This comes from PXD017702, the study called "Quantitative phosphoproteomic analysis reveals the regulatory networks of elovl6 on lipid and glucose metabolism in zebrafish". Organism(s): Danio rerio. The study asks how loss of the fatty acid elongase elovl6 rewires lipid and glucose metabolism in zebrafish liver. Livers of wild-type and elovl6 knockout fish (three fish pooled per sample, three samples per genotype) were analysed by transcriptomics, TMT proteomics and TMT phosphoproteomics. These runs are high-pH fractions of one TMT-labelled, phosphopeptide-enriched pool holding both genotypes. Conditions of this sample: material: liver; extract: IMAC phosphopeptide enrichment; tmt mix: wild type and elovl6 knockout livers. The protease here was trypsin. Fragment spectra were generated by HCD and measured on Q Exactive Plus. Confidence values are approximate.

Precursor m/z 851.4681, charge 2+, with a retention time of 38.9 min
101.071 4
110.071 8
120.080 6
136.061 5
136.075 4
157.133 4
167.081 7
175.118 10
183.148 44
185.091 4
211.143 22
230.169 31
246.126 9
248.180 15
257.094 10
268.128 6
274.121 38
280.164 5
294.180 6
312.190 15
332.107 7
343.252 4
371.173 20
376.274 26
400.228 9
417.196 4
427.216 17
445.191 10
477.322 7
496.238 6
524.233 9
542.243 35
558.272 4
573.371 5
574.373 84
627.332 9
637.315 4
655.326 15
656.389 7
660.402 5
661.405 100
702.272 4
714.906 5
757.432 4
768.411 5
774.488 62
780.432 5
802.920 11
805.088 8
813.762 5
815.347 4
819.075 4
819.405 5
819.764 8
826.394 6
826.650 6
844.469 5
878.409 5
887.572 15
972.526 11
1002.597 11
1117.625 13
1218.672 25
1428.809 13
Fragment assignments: 661.405: y4+, 574.373: y3+, 774.488: y5+, 183.148: PI-CO internal, 274.121: b2+, 542.243: PITDD internal, 230.169: cleaved tag, 376.274: y1+, 1218.672: y9+, 211.143: PI internal, 371.173: b3+, 427.216: PITD internal, 887.572: y6+, 655.326: PITDDI internal, 312.190: PIT internal, 1117.625: y8+, 1428.809: y11+, 1002.597: y7+, 445.191: ITDD internal, 246.126: a2+, 477.322: y2+, 332.107: TDD internal, 167.081: SP-H2O internal, 294.180: PIT-H2O internal, 714.906: y11++, 185.091: SP internal
Call: IC[Carbamidomethyl]PITDDIISPTK[TMT6plex] 0.99
PTMs: carbamidomethylation on C2 and a TMT 6/10/11-plex tag on K13 | Chemical formula: C72[13C]4H129N16[15N]O24S | Theoretical neutral mass: 1700.9222 Da | Precursor mass error: -0.3 ppm | Matched intensity: 73% | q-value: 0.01 | Order not fixed by the main ion series: I1-C2